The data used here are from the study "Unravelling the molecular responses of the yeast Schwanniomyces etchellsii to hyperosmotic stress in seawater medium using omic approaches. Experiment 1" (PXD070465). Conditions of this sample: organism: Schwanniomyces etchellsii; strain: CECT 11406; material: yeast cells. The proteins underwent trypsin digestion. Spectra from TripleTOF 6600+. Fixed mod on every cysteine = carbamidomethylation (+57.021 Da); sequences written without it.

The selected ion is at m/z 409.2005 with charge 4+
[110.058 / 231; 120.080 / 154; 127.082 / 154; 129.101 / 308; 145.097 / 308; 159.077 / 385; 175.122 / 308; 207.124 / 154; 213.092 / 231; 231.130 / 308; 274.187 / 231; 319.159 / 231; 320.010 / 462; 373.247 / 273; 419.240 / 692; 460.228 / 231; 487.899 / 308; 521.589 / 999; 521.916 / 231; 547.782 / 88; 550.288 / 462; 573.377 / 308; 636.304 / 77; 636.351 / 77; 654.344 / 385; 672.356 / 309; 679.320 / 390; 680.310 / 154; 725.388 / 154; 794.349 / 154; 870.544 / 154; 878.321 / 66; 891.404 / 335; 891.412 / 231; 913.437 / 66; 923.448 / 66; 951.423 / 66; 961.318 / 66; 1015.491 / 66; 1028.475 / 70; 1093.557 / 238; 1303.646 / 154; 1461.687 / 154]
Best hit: ATGTFKHPDEMFRP - firm
Modifications: none; Molecular formula: C73H108N20O21S; Share of listed intensity explained: 48%; Order not fixed by the main ion series: G3-T4, F5-K6, F12-P14
Assigned peaks: 120.080 is imm(F), 145.097 is a2, 159.077 is internal-TG, 319.159 is b9 3+, 419.240 is y3, 460.228 is b5-H2O, 487.899 is y12 3+, 521.589 is y13 3+, 550.288 is y4, 679.320 is y5, 794.349 is y6, 891.404 is y7, 1028.475 is y8, 1303.646 is y10, 1461.687 is y12